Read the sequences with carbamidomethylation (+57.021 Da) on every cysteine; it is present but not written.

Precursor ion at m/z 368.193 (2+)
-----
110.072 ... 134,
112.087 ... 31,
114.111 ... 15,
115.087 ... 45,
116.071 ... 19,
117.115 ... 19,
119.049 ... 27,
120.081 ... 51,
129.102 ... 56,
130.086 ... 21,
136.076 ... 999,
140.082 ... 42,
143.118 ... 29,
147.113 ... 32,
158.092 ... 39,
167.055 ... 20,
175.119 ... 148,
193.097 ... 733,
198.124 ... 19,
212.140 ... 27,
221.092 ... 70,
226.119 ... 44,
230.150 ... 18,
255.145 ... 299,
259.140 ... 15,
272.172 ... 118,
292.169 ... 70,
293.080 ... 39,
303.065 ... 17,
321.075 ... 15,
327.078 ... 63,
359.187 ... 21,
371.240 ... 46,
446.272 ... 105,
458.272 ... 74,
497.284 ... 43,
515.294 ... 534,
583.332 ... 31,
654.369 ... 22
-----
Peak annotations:
175.12,y1 +R
272.17,y2 +P
371.24,y3 +V
458.27,y4 +S
515.29,y5 +G
221.09,b2 +GY
158.09,y1-NH3
255.15,y2-NH3
497.28,y5-H2O
193.10,a2
359.19,parent-H2O++
112.09,imm(R-NH3)
136.08,imm(Y)
Match: GYGSVPR
Confidence: very high
Modified residues: none | Chemical formula: C32H50N10O10 | Protein match: Beta-glucuronidase (Gusb, P06760) | Neutral mass: 734.371 Da | Residues whose order the peaks leave open: G1-Y2

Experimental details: organism=Rattus norvegicus. Recorded for this sample: method: nanoLC-MS/MS, data-dependent acquisition, label-free. The proteins were cleaved with trypsin.